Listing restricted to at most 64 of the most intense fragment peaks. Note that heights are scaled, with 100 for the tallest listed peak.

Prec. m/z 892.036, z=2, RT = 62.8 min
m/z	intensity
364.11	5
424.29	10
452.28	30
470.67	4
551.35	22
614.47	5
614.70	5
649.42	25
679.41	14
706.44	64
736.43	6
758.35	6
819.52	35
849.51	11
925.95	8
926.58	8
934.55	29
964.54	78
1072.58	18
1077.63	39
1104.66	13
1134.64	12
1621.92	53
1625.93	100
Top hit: [+304.2071]-FVQGLDIGPTK[+304.2071]
Confidence: 99%
Intensity explained: 65%
Backbone bonds with an ion: 8 of 10
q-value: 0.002
From protein: Integrin alpha-2 (ITGA2, P17301)
Location: 198-208
Organism: Homo sapiens
Residues whose order the peaks leave open: P9-K11
Interpreted peaks: 649.42 is y3, 706.44 is y4, 819.52 is y5, 934.55 is y6, 1104.66 is y8, 452.28 is b1, 551.35 is b2, 679.41 is b3, 736.43 is b4, 849.51 is b5, 964.54 is b6, 1077.63 is b7, 1134.64 is b8, 424.29 is a1

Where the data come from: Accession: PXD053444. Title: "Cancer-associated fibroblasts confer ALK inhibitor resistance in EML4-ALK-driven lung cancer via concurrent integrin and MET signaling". Organism: Homo sapiens. Conditions of this sample: run type: fraction series; extract: whole proteome (no phospho-enrichment); tmt channels: vehicle (DMSO) or ALK inhibitor (AL1), monoculture or coculture with fibroblasts, 4 replicates each; fraction: 21. The digesting enzyme was trypsin. Spectra were acquired on Q Exactive.